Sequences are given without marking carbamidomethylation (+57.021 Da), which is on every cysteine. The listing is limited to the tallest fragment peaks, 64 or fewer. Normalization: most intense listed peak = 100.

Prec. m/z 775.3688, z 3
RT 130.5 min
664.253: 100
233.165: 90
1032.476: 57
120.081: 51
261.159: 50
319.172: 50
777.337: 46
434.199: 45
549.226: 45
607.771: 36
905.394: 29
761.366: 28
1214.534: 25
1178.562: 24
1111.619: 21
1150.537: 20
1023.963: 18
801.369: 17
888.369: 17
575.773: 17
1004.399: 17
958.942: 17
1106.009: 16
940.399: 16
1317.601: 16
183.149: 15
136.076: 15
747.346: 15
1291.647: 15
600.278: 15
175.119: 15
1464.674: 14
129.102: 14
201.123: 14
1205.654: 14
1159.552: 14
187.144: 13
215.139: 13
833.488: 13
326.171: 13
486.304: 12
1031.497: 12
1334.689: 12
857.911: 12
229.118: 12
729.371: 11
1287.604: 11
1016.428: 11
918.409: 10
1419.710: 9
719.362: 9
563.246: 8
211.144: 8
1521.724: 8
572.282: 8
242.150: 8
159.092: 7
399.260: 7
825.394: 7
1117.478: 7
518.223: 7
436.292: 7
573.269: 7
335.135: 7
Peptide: IFFSDIHFGNIQQIN[Deamidated]DDGSR
P(correct): 99%
Mods: deamidation on N15 | Chemical formula: C103H150N28O34 | Monoisotopic mass: 2323.0869 Da | Error: -1.0 ppm | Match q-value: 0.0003 | Source protein: Prolow-density lipoprotein receptor-related protein 1 (LRP1, Q07954) | Position in protein: 2255-2274 | Precursor neutral mass: 2323.085 Da
Ions assigned: imm F = 120.08, y1 = 175.12, DI-28 internal = 201.12, DI internal = 229.12, a2 = 233.17, IQ internal = 242.15, b2 = 261.16, y3 = 319.17, y4 = 434.20, y5 = 549.23, y6 = 664.25, y7 = 777.34, y14^2 = 801.37, y15^2 = 857.91, y8-17 = 888.37, y8 = 905.39, y17^2 = 958.94, y9-17 = 1016.43, y18-17^2 = 1023.96, y18^2 = 1032.48, y19^2 = 1106.01, b10 = 1178.56, b11 = 1291.65, y12 = 1317.60, b12 = 1419.71, y13 = 1464.67

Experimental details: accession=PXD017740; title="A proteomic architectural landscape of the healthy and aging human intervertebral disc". Derived from Homo sapiens. Sample conditions: material: intervertebral disc; extract: 4M guanidine hydrochloride extract, tryptic peptides; fraction: high pH reversed-phase fraction 2. Digestion enzyme: trypsin. MS/MS on Orbitrap Fusion Lumos, fragmentation by HCD.